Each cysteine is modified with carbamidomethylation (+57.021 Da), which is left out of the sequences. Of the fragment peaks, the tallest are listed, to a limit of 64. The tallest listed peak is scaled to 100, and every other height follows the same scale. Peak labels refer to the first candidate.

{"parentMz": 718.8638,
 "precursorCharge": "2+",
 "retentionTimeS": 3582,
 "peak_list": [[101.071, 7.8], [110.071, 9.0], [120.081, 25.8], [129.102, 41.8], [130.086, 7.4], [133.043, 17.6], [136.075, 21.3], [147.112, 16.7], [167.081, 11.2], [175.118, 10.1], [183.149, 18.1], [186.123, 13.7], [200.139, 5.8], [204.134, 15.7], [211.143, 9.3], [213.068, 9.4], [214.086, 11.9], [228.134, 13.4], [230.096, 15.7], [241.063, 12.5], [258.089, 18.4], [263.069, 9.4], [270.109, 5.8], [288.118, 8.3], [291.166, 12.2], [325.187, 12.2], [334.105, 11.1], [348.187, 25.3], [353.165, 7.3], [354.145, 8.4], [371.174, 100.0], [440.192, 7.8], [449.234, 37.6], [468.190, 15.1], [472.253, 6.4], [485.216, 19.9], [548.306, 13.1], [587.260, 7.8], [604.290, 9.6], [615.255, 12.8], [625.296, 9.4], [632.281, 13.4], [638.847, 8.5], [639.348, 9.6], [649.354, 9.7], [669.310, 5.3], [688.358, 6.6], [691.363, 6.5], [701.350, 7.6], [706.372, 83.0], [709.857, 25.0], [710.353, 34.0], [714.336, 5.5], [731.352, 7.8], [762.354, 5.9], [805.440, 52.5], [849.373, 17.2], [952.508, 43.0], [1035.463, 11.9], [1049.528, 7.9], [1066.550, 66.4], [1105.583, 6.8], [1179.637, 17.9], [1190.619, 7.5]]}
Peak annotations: 120.081 immonium F, 129.102 y1-H2O, 130.086 y1-NH3, 133.043 a1, 147.112 y1, 183.149 int(PI-CO), 186.123 y2-H2O, 200.139 int(IN-CO), 204.134 y2, 211.143 int(PI), 228.134 int(IN), 230.096 a2, 258.089 b2, 291.166 y3, 325.187 int(PIN), 348.187 y4, 353.165 b3-H2O, 371.174 b3, 449.234 y5, 468.190 b4-NH3, 472.253 int(PINF), 485.216 b4, 548.306 y6, 604.290 a5, 615.255 b5-NH3, 632.281 b5, 638.847 y13^2, 639.348 y13^2 iso1, 649.354 y7, 688.358 y8-H2O, 706.372 y8, 709.857 prec-H2O^2, 710.353 prec-NH3^2, 731.352 b6, 805.440 y9, 952.508 y10, 1049.528 y11-NH3, 1066.550 y11, 1179.637 y12
Call: CPINFVGTVTGSGK
Probability correct: 99%
Monoisotopic mass: 1435.7129 Da
Precursor error: +0.1 ppm
Share of listed intensity explained: 79%
Bonds covered: 13 of 13
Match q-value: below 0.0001
Source protein: Phosphoribosylformylglycinamidine synthase (A0A7M7QV66)
Protein positions: 582-595
Order taken from the database: none

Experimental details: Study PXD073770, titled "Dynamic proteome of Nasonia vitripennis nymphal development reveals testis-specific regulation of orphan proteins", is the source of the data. The sample analysed here came from Nasonia vitripennis. The digesting enzyme was trypsin. Acquisition instrument: Q Exactive HF.